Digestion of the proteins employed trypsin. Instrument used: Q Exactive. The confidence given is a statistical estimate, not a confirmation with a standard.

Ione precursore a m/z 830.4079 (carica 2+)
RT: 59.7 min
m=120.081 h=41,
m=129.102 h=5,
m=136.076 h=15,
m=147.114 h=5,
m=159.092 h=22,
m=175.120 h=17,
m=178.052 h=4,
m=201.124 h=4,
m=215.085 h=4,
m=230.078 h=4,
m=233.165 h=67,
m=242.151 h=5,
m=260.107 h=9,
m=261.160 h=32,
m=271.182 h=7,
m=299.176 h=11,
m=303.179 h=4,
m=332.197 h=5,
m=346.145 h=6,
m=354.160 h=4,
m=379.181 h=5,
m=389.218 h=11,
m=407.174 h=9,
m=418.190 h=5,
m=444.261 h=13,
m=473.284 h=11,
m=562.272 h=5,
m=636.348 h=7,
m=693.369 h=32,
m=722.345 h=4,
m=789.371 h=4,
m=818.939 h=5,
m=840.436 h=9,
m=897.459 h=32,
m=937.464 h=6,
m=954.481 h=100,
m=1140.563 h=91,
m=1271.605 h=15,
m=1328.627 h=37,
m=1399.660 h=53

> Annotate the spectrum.
y1 +R (175.12), y2 +Q (303.18), y4 +GI (473.28), y5 +Y (636.35), y6 +G (693.37), y7 +F (840.44), y8 +G (897.46), y9 +G (954.48), y10 +W (1140.56), y11 +M (1271.61), y12 +G (1328.63), y13 +A (1399.66), b2 +FI (261.16), b3 +A (332.20), b4 +G (389.22), y10-NH3²⁺ (562.27), a2 (233.17), int(IQ) (242.15), int(AGM) (260.11), imm. F (120.08), imm. Y (136.08), imm. W (159.09)

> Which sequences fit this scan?
FIAGMWGGFGYGIQR
Assignment confidence: 99%
Alternative assignments: none found